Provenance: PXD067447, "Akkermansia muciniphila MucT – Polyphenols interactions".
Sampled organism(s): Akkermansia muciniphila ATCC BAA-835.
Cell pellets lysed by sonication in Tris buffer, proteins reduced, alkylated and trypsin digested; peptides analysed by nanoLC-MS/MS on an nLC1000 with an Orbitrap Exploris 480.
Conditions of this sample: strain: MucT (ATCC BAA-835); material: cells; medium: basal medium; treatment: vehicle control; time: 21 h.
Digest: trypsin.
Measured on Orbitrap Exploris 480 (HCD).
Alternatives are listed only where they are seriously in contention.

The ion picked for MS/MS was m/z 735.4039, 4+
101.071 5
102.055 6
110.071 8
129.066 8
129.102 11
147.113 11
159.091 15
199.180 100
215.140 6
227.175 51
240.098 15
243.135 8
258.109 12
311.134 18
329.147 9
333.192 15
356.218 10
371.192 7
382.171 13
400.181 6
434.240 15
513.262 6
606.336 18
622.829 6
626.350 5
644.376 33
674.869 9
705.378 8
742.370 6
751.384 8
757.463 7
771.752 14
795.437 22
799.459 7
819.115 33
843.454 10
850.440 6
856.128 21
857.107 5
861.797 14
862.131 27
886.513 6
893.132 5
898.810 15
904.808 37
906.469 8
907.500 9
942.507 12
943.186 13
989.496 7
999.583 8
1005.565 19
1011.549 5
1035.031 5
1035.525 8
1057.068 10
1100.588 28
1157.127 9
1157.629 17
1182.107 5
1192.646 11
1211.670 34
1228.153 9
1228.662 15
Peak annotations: y1 +K 147.113, y2 +W 333.192, y3 +T 434.240, y5 +PI 644.376, y6 +I 757.463, y7 +E 886.513, y8 +I 999.583, y10 +PD 1211.670, y10 2+ 606.336, y11 2+ +H 674.869, y14 2+ +HSL 843.454, y15 2+ +K 907.500, y17 2+ +PV 1005.565, y18 2+ +C 1057.068, y19 2+ +S 1100.588, y20 2+ +L 1157.127, y20 3+ 771.752, y21 2+ +A 1192.646, y21 3+ 795.437, y22 2+ +A 1228.153, y22 3+ 819.115, y23 3+ +Q 861.797, y24 3+ +E 904.808, y25 3+ +L 942.507, b2 +LL 227.175, b3 +E 356.218, b6 +QAA 626.350, y1-H2O 129.102, a2 199.180, int IT 215.140, int EQ-H2O 240.098, int LE 243.135, int EQ 258.109, int EQA-H2O 311.134, int EQA 329.147, int LEQ 371.192, int EQAA 400.181, imm(Q) 101.071, imm(E) 102.055, imm(H) 110.071, imm(W) 159.091, y23 3+ 13C 862.131, y20 2+ 13C 1157.629, y22 2+ 13C 1228.662
Candidate: LLEQAALSCPVKHSLHPDIEIPITWK (prob. 0.99)
Monoisotopic mass: 2937.5786 Da
Bonds covered: 20 of 25
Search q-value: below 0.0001
Protein match: OsmC family protein (Amuc_0342, B2UMX5)
Protein positions: 107-132
Order not fixed by the main ion series: P10-V11, H13-L15, P17-D18, P22-I23